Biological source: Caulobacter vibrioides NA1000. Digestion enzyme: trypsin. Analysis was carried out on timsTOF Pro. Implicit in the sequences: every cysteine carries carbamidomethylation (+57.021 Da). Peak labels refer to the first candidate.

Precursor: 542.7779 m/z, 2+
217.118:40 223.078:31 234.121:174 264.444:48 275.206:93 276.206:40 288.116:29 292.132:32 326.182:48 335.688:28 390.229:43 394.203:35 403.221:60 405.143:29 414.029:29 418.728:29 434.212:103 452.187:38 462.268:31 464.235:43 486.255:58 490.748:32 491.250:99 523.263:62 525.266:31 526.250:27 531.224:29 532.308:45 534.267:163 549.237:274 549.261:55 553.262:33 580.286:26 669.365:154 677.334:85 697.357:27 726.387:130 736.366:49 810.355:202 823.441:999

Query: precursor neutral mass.
Computed: 1083.541 Da. Method: (m/z − 1.00728) × 2.

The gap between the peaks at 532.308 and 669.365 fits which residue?
The step is 137.057; histidine (H) has residue mass 137.059 and matches it.

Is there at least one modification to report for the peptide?
No, none.

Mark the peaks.
275.206 (y2); 390.229 (y3); 532.308 (y5); 669.365 (y6); 726.387 (y7); 823.441 (y8); 810.355 (b8); 326.182 (y6-H2O(2+)); 403.221 (y8-H2O(2+)); 234.121 (a2); 534.267 (precursor-NH3(2+)); 434.212 (internal PGHAA); 549.237 (internal PGHAAD)

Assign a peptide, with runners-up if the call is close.
NFPGHAADKK
Match probability: 0.99